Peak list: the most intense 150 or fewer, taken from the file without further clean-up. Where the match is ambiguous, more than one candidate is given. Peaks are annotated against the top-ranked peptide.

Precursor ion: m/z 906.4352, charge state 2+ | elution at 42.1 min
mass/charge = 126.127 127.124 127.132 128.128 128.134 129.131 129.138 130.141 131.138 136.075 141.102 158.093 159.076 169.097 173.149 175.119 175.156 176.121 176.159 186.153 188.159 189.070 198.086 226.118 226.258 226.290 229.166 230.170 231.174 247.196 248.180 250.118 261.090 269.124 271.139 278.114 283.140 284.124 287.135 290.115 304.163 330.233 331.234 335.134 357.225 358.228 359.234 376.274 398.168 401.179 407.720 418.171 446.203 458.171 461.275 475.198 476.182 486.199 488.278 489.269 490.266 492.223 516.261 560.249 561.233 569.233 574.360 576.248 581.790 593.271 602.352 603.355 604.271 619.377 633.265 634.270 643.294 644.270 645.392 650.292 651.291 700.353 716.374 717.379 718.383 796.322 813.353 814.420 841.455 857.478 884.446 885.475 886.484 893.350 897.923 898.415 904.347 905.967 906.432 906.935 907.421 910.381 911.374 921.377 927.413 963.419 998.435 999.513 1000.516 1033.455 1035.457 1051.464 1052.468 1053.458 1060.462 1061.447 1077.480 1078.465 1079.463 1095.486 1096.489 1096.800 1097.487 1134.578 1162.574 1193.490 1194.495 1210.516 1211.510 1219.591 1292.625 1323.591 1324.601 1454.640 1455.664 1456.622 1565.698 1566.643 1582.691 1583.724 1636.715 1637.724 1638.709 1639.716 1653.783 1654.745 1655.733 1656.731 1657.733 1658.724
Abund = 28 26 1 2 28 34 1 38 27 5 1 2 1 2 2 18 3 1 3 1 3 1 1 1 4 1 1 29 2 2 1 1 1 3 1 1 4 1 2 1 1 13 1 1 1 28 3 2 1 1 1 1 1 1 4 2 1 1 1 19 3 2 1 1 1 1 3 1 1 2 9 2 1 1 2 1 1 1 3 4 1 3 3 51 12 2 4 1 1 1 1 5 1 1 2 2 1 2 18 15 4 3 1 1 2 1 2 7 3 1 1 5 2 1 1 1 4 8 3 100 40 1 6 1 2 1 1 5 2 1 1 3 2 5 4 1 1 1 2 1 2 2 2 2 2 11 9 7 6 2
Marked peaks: 126.13 (tag reporter); 127.12 (tag reporter); 127.13 (tag reporter); 128.13 (tag reporter); 128.13 (tag reporter); 129.13 (tag reporter); 129.14 (tag reporter); 130.14 (tag reporter); 131.14 (tag reporter); 136.08 (immonium Y); 141.10 (int PA-CO); 158.09 (y(1)-NH3); 159.08 (int GT); 169.10 (int PA); 175.12 (y(1)); 176.12 (y(1) iso1); 189.07 (int GM); 230.17 (intact tag); 231.17 (intact tag iso1); 250.12 (int NY-CO); 261.09 (int ME); 278.11 (int NY); 283.14 (int PAN); 284.12 (int DPA); 287.14 (y(2)-NH3); 290.12 (int TGM); 304.16 (y(2)); 330.23 (a(1)); 331.23 (a(1) iso1); 335.13 (int NYG); 358.23 (b(1)); 359.23 (b(1) iso1); 398.17 (int DPAN); 418.17 (y(3)-NH3); 446.20 (int PANY); 461.28 (a(2)); 475.20 (y(4)-NH3); 489.27 (b(2)); 492.22 (y(4)); 574.36 (a(3)); 576.25 (y(5)-NH3); 593.27 (y(5)); 602.35 (b(3)); 603.36 (b(3) iso1); 604.27 (int PANYGT); 633.27 (y(6)-NH3); 634.27 (y(6)-NH3 iso1); 650.29 (y(6)); 651.29 (y(6) iso1); 700.35 (b(4)-NH3); 717.38 (b(4)); 718.38 (b(4) iso1); 796.32 (y(7)-NH3); 813.35 (y(7)); 857.48 (a(6)); 885.48 (b(6)); 886.48 (b(6) iso1); 897.92 (precursor-NH3^2); 906.43 (precursor^2); 906.94 (precursor^2 iso1); 998.44 (y(9)); 999.51 (b(7)); 1000.52 (b(7) iso1); 1077.48 (y(10)-H2O); 1078.47 (y(10)-NH3); 1079.46 (y(10)-NH3 iso1); 1095.49 (y(10)); 1096.49 (y(10) iso1); 1097.49 (y(10) iso2); 1134.58 (a(8)); 1162.57 (b(8)); 1193.49 (y(11)-NH3); 1194.50 (y(11)-NH3 iso1); 1210.52 (y(11)); 1211.51 (y(11) iso1); 1219.59 (b(9)); 1323.59 (y(12)); 1324.60 (y(12) iso1); 1454.64 (y(13))
Putative peptide: [+229.1629]-QMLDPANYGTGMER
Estimated confidence: very strong
PTMs: a TMT 6/10/11-plex tag on the N-terminus
Formula: C73[13C]4H123N20[15N]O25S2
Explained intensity: 83%
Species: Homo sapiens
Stretches of unproven order: G11-M12

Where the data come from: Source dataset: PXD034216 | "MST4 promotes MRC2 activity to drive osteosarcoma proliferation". The sample analysed here came from Homo sapiens. The sample: strain: SaOS-2; material: osteosarcoma cells; tmt mix: MST4 overexpression and empty vector control, three replicates each. Proteins were cut into peptides with trypsin. Acquisition: HCD on Orbitrap Fusion.